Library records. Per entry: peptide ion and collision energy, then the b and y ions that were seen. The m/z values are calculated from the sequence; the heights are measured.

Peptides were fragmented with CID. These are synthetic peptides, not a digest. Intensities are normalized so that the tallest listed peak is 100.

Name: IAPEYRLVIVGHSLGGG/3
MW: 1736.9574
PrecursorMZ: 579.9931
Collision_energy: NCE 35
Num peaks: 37
185.128 3 b2
190.082 1 y3
264.132 1 y6^2
282.181 1 b3
303.166 1 y4
342.177 2 y8^2
365.698 1 b6^2
390.198 1 y5
398.719 3 y9^2
411.224 1 b4
422.240 1 b7^2
448.253 1 y10^2
471.774 10 b8^2
527.257 2 y6
528.316 12 b9^2
574.287 1 b5
582.846 1 y12^2
584.279 1 y7
606.361 1 b11^2
664.378 4 y13^2
674.890 1 b12^2
683.347 8 y8
718.406 1 b13^2
728.899 2 y14^2
730.388 22 b6
774.948 13 b14^2
777.425 100 y15^2
796.431 9 y9
803.459 8 b15^2
812.944 4 y16^2
831.970 4 b16^2
843.472 8 b7
895.500 1 y10
942.541 2 b8
1008.584 1 y11
1055.625 1 b9
1164.685 1 y12

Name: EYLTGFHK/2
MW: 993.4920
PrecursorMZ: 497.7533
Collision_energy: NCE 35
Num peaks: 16
147.113 4 y1
284.172 9 y2
293.113 24 b2
295.158 4 y5^2
351.700 20 y6^2
406.197 7 b3
431.240 6 y3
433.232 25 y7^2
488.262 42 y4
507.245 1 b4
564.266 1 b5
589.309 100 y5
702.393 81 y6
711.335 2 b6
848.394 17 b7
865.457 1 y7

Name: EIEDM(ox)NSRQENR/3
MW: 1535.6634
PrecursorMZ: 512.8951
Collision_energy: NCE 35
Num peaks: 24
175.119 1 y1
209.606 1 y3^2
243.134 3 b2
273.635 2 y4^2
289.162 8 y2
351.686 23 y5^2
372.177 1 b3
395.202 27 y6^2
418.204 8 y3
452.223 32 y7^2
487.203 24 b4
525.741 30 y8^2
546.263 19 y4
560.240 1 b9^2
583.254 100 y9^2
624.762 1 b10^2
634.239 1 b5
647.776 72 y10^2
681.783 1 b11^2
702.364 1 y5
704.318 1 y11^2
748.282 1 b6
789.396 1 y6
1119.474 1 b9

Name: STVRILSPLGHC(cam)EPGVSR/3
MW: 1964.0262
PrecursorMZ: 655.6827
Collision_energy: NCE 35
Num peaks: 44
209.624 1 y4^2
222.632 1 b4^2
262.151 2 y2
288.155 1 b3
361.219 1 y3
379.232 2 b7^2
402.687 1 y7^2
418.241 4 y4
427.758 4 b8^2
444.257 5 b4
471.217 39 y8^2
484.300 5 b9^2
499.727 26 y9^2
512.811 2 b10^2
515.294 92 y5
556.269 4 y10^2
557.341 3 b5
581.341 42 b11^2
604.796 27 y11^2
644.336 49 y6
648.312 12 y12^2
661.356 6 b12^2
670.425 17 b6
704.854 3 y13^2
725.877 33 b13^2
757.457 29 b7
761.396 4 y14^2
774.404 3 b14^2
802.914 5 b15^2
804.367 100 y7
839.446 4 y15^2
852.448 9 b16^2
854.509 1 b8
888.981 1 y16^2
895.965 7 b17^2
939.504 6 y17^2
941.426 11 y8
967.594 36 b9
998.447 14 y9
1024.615 56 b10
1111.531 3 y10
1161.674 5 b11
1208.584 1 y11
1408.700 1 y13

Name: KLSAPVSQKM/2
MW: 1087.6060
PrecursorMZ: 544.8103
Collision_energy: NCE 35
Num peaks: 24
242.186 16 b2
249.158 3 b5^2
278.153 22 y2
298.692 1 b6^2
329.218 7 b3
342.208 2 b7^2
345.186 4 y6^2
400.255 32 b4
406.212 9 y3
406.237 9 b8^2
424.221 11 y8^2
470.285 25 b9^2
480.763 20 y9^2
493.244 26 y4
497.308 7 b5
592.312 3 y5
596.377 38 b6
683.409 21 b7
689.365 70 y6
760.402 13 y7
811.467 77 b8
847.434 100 y8
939.562 20 b9
960.518 57 y9